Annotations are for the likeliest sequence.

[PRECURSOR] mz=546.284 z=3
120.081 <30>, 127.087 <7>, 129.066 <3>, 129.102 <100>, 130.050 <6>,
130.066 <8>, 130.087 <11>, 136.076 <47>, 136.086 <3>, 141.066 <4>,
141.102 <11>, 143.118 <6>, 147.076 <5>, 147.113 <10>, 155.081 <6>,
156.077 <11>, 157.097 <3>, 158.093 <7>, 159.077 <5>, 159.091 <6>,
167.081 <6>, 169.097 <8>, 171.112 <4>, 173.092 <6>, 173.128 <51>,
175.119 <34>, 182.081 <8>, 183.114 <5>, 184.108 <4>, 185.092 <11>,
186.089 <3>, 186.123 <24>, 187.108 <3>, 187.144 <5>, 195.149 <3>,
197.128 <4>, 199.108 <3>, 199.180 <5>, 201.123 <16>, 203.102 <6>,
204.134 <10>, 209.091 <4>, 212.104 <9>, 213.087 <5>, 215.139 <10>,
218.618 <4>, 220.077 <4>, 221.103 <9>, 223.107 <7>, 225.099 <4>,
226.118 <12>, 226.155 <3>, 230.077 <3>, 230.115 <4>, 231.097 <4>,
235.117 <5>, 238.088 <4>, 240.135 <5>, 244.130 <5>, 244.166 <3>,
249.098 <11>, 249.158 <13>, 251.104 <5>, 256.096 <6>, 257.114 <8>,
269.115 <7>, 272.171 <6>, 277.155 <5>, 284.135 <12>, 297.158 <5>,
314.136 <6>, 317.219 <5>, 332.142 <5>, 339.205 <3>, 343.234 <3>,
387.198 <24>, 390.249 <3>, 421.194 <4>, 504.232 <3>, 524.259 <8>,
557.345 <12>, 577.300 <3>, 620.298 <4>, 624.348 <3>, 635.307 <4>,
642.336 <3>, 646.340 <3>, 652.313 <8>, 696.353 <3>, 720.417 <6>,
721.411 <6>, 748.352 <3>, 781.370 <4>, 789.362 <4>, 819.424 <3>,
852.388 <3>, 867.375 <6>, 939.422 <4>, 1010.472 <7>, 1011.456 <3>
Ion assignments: 175.119 = y1 +R; 387.198 = y3 +PD; 524.259 = y4 +H; 652.313 = y5 +Q; 781.370 = y6 +E; 852.388 = y7 +A; 939.422 = y8 +S; 1010.472 = y9 +A; 201.123 = b2 +SI; 158.093 = y1-NH3; 183.114 = b2-H2O; 173.128 = a2; 244.166 = a3; 212.104 = int. ASA-H2O; 230.115 = int. ASA
Suggested sequence: SIANKLASAEQHPDR
Confidence in the match: 99%
Modifications: none
Molecular formula: C68H113N23O24
Calculated mass: 1635.8329 Da
Matched intensity: 22%
Bonds covered: 9 of 14
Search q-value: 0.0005
Order taken from the database: S1-I2, A3-L6, P13-D14

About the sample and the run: Experimental condition: material: conidial surface peptides (trypsin shaving); medium: potato dextrose agar. Proteolysis was carried out with trypsin. Measured on Q Exactive HF.